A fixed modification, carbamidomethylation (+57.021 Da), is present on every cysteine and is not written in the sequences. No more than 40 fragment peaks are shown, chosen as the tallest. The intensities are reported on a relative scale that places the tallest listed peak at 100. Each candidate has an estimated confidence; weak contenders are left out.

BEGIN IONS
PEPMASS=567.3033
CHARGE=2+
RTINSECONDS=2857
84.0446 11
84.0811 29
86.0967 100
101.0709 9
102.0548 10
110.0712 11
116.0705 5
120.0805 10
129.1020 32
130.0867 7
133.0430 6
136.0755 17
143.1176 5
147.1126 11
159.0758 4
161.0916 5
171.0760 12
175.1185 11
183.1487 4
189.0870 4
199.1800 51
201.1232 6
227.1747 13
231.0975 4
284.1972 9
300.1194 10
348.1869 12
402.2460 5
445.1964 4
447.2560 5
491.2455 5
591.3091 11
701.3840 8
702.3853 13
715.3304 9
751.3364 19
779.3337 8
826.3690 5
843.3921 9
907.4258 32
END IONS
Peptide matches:
#1 IIGVCGSVGSGK, probability 99%
Mods: only the fixed ones
Mass error: +0.9 ppm
Share of listed intensity explained: 62%
Cleavages seen: 7 of 11
Protein: ATP-binding cassette sub-family C member 5 (MEDL_24321, A0A8S3RPR9)
Species: Mytilus edulis
Observed mass: 1132.592 Da
Residues the ladder does not order: G6-S7, G9-G11
Fragment assignments: imm(L/I) 86.0967; a2 199.1800; y1-18 129.1020; y10 907.4258; imm(K-17) 84.0811; y8 751.3364; b2 227.1747; y4 348.1869; y1 147.1126; y7 591.3091; b3 284.1972; y1-17 130.0867; imm(C(cam)) 133.0430; y5 447.2560

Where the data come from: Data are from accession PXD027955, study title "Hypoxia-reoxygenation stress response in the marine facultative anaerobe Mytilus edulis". Taxon: Mytilus edulis. The sample: material: digestive gland mitochondria; extract: phosphoprotein enrichment; treatment: hypoxia-reoxygenation (10 min anoxia, 15 min reoxygenation). Digestion: trypsin. MS instrument: Q Exactive.